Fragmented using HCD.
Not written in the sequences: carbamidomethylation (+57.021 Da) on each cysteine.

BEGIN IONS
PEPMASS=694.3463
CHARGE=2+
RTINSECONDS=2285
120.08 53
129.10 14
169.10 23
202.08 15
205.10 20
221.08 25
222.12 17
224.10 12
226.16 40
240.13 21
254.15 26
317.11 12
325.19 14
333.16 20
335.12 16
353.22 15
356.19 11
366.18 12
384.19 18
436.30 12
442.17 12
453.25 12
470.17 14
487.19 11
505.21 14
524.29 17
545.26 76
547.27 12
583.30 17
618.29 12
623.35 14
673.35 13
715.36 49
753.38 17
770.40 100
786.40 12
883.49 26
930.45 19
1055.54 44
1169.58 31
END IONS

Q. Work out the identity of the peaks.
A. 120.08 is imm F, 202.08 is int NS, 205.10 is b2, 221.08 is y2, 226.16 is int PK, 317.11 is y3-H2O, 325.19 is int PIN, 333.16 is b3, 335.12 is y3, 487.19 is b5-H2O, 505.21 is b5, 545.26 is y5, 583.30 is y11-H2O++, 618.29 is b6, 673.35 is y6, 753.38 is y7-NH3, 770.40 is y7, 883.49 is y8, 1055.54 is y10

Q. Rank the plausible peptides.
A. FGQGDLPKPINSD
Confidence in the match: 0.99

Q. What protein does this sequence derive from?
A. E3 SUMO-protein ligase RanBP2 (RANBP2, P49792), residues 1459 to 1471.

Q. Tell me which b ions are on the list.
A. b2, b3, b5 and b6.

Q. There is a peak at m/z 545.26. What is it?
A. What appears at m/z 545.26 is y5, namely the last 5 residues (PINSD), charge 1+.